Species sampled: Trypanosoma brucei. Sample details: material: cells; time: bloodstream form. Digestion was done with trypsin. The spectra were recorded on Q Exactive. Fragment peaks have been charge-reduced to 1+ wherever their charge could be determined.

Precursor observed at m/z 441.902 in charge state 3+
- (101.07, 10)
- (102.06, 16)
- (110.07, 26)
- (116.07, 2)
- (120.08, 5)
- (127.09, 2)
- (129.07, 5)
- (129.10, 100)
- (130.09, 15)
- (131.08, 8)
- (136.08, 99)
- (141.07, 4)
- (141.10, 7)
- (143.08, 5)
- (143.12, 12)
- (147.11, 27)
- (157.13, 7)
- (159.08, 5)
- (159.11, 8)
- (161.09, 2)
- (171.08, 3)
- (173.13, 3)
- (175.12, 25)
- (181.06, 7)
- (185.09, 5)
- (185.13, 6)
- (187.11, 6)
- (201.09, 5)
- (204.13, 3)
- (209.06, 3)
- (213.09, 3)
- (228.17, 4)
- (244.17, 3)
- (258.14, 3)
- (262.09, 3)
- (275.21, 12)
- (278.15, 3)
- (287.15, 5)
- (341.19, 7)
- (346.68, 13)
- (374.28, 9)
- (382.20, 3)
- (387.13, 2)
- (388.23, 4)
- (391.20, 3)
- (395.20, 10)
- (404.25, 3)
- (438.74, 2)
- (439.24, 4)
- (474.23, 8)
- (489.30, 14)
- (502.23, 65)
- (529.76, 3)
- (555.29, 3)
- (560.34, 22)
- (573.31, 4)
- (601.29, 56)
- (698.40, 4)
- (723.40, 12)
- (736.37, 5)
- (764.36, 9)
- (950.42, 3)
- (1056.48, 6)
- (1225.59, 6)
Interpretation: SREEVYADVKK
Estimated confidence: 99%
Other candidates: none close
PTMs: none; Monoisotopic mass: 1322.6830 Da; Bond coverage: 7 of 10; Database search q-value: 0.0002; Protein: adenylate kinase (Tb09.211.0350, Q38EC4); Location: 178-188; Measured neutral mass: 1322.684 Da; Order taken from the database: S1-E4
Marked peaks:
- (101.07, 10) (?)
- (102.06, 16) (immonium E)
- (110.07, 26) (?)
- (116.07, 2) (?)
- (120.08, 5) (?)
- (127.09, 2) (?)
- (129.07, 5) (?)
- (129.10, 100) (y1-H2O)
- (130.09, 15) (y1-NH3)
- (131.08, 8) (?)
- (136.08, 99) (immonium Y)
- (141.07, 4) (?)
- (141.10, 7) (?)
- (143.08, 5) (?)
- (143.12, 12) (?)
- (147.11, 27) (y1)
- (157.13, 7) (?)
- (159.08, 5) (?)
- (159.11, 8) (?)
- (161.09, 2) (?)
- (171.08, 3) (?)
- (173.13, 3) (?)
- (175.12, 25) (?)
- (181.06, 7) (?)
- (185.09, 5) (?)
- (185.13, 6) (?)
- (187.11, 6) (?)
- (201.09, 5) (?)
- (204.13, 3) (?)
- (209.06, 3) (?)
- (213.09, 3) (?)
- (228.17, 4) (int VK)
- (244.17, 3) (?)
- (258.14, 3) (?)
- (262.09, 3) (?)
- (275.21, 12) (y2)
- (278.15, 3) (?)
- (287.15, 5) (?)
- (341.19, 7) (?)
- (346.68, 13) (?)
- (374.28, 9) (y3)
- (382.20, 3) (?)
- (387.13, 2) (?)
- (388.23, 4) (?)
- (391.20, 3) (?)
- (395.20, 10) (?)
- (404.25, 3) (?)
- (438.74, 2) (?)
- (439.24, 4) (?)
- (474.23, 8) (a4)
- (489.30, 14) (y4)
- (502.23, 65) (b4)
- (529.76, 3) (?)
- (555.29, 3) (?)
- (560.34, 22) (y5)
- (573.31, 4) (?)
- (601.29, 56) (b5)
- (698.40, 4) (?)
- (723.40, 12) (y6)
- (736.37, 5) (a6)
- (764.36, 9) (b6)
- (950.42, 3) (b8)
- (1056.48, 6) (?)
- (1225.59, 6) (?)